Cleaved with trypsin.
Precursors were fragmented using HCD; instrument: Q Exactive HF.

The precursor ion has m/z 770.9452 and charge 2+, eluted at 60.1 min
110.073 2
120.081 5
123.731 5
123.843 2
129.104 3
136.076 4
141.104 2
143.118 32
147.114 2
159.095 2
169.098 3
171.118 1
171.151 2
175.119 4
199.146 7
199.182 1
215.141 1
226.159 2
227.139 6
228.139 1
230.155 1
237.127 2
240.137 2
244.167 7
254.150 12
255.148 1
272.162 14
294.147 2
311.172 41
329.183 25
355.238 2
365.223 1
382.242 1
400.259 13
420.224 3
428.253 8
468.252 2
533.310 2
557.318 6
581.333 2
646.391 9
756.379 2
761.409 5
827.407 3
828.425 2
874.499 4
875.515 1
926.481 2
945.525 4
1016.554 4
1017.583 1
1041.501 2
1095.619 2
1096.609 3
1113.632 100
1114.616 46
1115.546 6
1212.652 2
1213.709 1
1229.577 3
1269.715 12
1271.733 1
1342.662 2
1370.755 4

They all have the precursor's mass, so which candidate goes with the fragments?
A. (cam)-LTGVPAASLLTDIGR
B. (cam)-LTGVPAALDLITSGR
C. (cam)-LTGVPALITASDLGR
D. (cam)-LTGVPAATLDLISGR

B, (cam)-LTGVPAALDLITSGR. The b and y ion matches total 11 for A, 15 for B, 10 for C and 11 for D.

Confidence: 90%
Interpreted peaks:
141.104,int. PA-CO
143.118,a1
169.098,int. PA
175.119,y1
215.141,int. IT
240.137,int. PAA
244.167,a2
254.150,b2-H2O
272.162,b2
311.172,b3-H2O
329.183,b3
400.259,a4
420.224,y4
428.253,b4
533.310,y5
557.318,y11^2
581.333,int. PAALDL
646.391,y6
761.409,y7
874.499,y8
945.525,y9
1016.554,y10
1095.619,y11-H2O
1096.609,y11-NH3
1113.632,y11
1269.715,y13
1370.755,y14